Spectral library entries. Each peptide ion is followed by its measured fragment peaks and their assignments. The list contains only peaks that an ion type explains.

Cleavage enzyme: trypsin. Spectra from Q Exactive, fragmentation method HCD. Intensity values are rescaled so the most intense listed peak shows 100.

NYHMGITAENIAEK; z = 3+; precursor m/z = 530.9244
129.102	100	y1-18
130.087	16	y1-17
136.075	4	imm Y
147.113	27	y1
250.118	5	a2
258.145	15	y2-18
276.156	8	y2
347.192	17	y3
397.163	6	b3-18
415.172	12	b3
460.277	5	y4
546.213	4	b4
574.320	10	y5
586.208	4	b5-17
603.235	14	b5
685.348	4	y6-18
688.322	4	a6
716.314	7	b6
774.400	11	y7
799.352	6	b7-18
875.447	5	y8
Estimated confidence: 99%

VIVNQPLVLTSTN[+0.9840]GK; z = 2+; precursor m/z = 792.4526
129.102	23	y1-18
130.086	8	y1-17
147.112	8	y1
183.149	14	internal PL-28
185.165	100	a2
186.123	12	y2-18
187.144	11	internal LT-28
197.128	5	internal LT-18
204.135	20	y2
211.144	38	internal PL
213.160	92	b2
214.118	25	internal VN
215.139	9	internal LT
226.118	8	internal QP
243.109	21	internal NQ
310.213	23	internal PLV
312.228	14	b3
319.162	16	y3
327.203	6	internal IVN
342.176	25	internal VNQ
420.210	11	y4
423.297	22	internal PLVL
426.271	9	b4
507.242	17	y5
537.303	8	b5-17
554.331	8	b5
608.290	22	y6
721.377	30	y7
820.441	15	y8
1012.576	7	y10-18
1030.577	98	y10
1140.632	8	y11-18
1141.609	10	y11-17
1371.752	14	y13
Estimated confidence: 99%

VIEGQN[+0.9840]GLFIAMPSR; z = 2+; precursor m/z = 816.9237
120.081	4	imm F
158.092	2	y1-17
175.119	15	y1
185.092	2	internal PS
185.165	100	a2
186.088	16	internal GQ
213.160	49	b2
215.139	5	internal IE-28
233.165	3	internal LF-28
243.134	9	internal IE
261.160	3	internal LF
286.139	5	internal N[+0.9840]GL
297.120	16	internal EGQ-18
300.156	2	internal IEG
301.114	3	internal GQN[+0.9840]
315.130	10	internal EGQ
341.191	5	y3-18
342.177	11	y3-17
359.204	79	y3
399.224	3	b4
414.197	3	internal QN[+0.9840]GL
428.213	3	internal IEGQ
433.211	5	internal N[+0.9840]GLF
473.218	3	y4-17
490.245	32	y4
561.281	53	y5
657.332	2	y6-17
674.366	34	y6
821.434	38	y7
934.517	14	y8
991.539	49	y9
1088.555	4	y10-18
1089.553	5	y10-18 13C
1106.567	70	y10
1234.621	9	y11
1274.635	3	b12
1291.650	27	y12
1402.674	6	y13-18
1420.688	20	y13
Estimated confidence: 99%